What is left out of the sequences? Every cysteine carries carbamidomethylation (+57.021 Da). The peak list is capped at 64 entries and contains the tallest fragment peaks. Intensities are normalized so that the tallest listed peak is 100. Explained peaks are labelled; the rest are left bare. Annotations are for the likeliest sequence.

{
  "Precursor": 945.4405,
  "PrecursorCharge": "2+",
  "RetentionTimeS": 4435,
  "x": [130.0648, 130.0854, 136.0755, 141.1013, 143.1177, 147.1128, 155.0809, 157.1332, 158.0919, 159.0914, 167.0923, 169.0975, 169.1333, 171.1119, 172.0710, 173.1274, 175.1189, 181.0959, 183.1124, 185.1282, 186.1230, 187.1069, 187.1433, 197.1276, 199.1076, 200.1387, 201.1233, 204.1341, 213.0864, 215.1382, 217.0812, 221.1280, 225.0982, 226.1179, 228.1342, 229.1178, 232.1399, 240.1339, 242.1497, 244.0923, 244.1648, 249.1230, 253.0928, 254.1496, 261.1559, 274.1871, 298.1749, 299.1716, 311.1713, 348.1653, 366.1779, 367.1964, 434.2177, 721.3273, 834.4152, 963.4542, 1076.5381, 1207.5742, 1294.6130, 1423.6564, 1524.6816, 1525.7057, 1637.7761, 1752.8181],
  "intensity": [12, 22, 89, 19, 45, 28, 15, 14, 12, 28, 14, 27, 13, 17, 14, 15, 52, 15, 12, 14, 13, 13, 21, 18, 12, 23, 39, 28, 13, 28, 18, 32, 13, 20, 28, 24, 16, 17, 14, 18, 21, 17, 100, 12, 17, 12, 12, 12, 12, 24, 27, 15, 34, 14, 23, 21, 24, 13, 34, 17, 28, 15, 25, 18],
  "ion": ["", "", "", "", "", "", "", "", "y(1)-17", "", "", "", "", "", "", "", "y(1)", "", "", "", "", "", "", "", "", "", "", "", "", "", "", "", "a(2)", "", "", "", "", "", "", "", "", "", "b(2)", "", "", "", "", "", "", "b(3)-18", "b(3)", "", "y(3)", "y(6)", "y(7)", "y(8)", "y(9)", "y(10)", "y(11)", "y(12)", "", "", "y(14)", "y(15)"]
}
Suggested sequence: HDITESMLELATDVCR - 99%
Mods: only the fixed ones
Precursor error: +0.3 ppm
Bond coverage: 12 of 15

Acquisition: organism=Escherichia coli. For digestion, trypsin was used. The fragmentation method was HCD, and the measurements were made on Q Exactive.